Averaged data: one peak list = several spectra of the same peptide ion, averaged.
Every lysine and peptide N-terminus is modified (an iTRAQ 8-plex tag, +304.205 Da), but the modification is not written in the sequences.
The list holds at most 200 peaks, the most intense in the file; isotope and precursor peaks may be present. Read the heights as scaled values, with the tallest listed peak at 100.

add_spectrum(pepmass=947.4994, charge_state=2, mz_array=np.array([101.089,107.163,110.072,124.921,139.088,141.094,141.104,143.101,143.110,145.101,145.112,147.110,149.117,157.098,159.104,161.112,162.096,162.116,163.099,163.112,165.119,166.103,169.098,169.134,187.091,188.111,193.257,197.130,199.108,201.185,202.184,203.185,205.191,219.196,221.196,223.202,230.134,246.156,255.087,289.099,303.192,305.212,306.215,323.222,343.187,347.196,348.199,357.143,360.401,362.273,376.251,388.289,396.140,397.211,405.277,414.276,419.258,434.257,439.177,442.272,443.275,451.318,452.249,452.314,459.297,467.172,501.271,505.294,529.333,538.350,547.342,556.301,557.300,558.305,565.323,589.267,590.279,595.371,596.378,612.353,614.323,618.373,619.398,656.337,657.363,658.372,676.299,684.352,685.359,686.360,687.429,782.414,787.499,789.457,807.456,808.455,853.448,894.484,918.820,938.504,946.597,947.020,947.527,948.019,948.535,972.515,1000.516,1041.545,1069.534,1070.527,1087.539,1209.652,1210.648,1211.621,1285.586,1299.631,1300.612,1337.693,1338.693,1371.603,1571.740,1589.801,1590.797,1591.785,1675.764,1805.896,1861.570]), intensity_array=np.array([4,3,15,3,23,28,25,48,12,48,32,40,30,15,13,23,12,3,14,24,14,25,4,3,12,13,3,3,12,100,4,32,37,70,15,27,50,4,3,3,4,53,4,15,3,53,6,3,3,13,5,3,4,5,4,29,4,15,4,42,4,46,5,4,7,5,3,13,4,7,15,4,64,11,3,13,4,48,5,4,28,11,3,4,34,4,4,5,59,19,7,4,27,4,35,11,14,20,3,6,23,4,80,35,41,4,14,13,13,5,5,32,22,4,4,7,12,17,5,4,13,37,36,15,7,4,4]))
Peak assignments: 451.318 y1 +K | 538.350 y2 +S | 595.371 y3 +G | 807.456 y5 +PD | 894.484 y6 +S | 1041.545 y7 +F | 1209.652 y9 +PA | 1337.693 y11 +GA | 442.272 b1 +H | 557.300 b2 +N(deam) | 614.323 b3 +G | 685.359 b4 +A | 782.414 b5 +P | 853.448 b6 +A | 1000.516 b7 +F | 1087.539 b8 +S | 1299.631 b10 +PD | 1069.534 b8-H2O | 414.276 a1 | 657.363 a4 | 972.515 a7 | 938.504 p-H2O^2 | 357.143 internal SPDG | 110.072 immonium H | 305.212 tag ion | 306.215 tag ion+i | 443.275 b1+i | 452.314 y1+i | 558.305 b2+i | 596.378 y3+i | 658.372 a4+i | 686.360 b4+i | 808.455 y5+i | 1070.527 b8-H2O+i | 1210.648 y9+i | 1338.693 y11+i
What it could be:
1) HN(deam)GAPAFSPDGSK [99%]
Chemical formula: C69[13C]14H128N22[15N]2O26
Bonds covered: 11 of 12
Protein: Tol-Pal system protein TolB (tolB, P0A855)
Taxon: Escherichia coli
Stretches of unproven order: P9-D10

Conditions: The biological source of the sample is Escherichia coli. Fragmentation type: HCD.